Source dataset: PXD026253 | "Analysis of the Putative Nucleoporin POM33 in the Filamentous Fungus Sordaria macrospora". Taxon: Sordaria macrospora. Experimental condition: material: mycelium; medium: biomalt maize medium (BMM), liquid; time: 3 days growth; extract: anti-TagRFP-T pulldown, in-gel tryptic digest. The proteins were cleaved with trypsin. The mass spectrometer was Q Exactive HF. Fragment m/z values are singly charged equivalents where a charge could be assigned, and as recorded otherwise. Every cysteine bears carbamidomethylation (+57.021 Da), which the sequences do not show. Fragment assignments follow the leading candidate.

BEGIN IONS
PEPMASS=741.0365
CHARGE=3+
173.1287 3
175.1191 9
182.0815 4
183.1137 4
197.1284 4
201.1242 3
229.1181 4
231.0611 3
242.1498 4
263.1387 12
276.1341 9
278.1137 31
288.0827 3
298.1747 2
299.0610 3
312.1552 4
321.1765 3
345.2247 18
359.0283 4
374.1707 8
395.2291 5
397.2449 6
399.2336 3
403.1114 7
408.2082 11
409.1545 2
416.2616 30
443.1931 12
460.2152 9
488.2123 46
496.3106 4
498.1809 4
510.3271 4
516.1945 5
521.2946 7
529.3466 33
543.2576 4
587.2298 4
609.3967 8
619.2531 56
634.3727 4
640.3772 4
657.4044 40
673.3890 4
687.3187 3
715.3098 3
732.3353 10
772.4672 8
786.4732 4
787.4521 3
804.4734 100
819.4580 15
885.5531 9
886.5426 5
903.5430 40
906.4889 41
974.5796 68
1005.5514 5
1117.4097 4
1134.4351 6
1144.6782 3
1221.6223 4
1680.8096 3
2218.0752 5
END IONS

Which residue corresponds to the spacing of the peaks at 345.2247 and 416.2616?
Between the peaks lies a gap of 71.0369, matching alanine (A), for which the residue mass is 71.0371.

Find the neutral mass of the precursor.
2220.088 Da, where the mass equals 3 times (m/z − 1.00728).

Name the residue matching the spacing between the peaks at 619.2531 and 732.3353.
It works out to 113.0822, which fits leucine or isoleucine (L/I) (residue mass 113.0841).

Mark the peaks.
mz,ion
175.1191,y1
183.1137,a2
201.1242,internal LD-28
229.1181,internal LD
231.0611,internal DD
242.1498,internal QL
263.1387,internal VY
276.1341,internal FQ
278.1137,internal YN
288.0827,internal DDG
345.2247,y3
374.1707,b3
399.2336,y4-17
403.1114,internal DDDG
409.1545,internal YNM
416.2616,y4
488.2123,b4
529.3466,y5
619.2531,b5
640.3772,y6-17
657.4044,y6
715.3098,b6-17
732.3353,b6
787.4521,y7-17
804.4734,y7
903.5430,y8
974.5796,y9
1117.4097,b10-17
1134.4351,b10
1144.6782,y11

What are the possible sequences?
(-17.03)-QVYNMLDDDGIAVFQLAGLR
Conf.: 0.99

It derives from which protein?
sphingolipid C(9)-methyltransferase (SMACR_02133, A0A8S8ZW78), residues 354 to 373.

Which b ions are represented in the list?
b3, b4, b5, b6 and b10.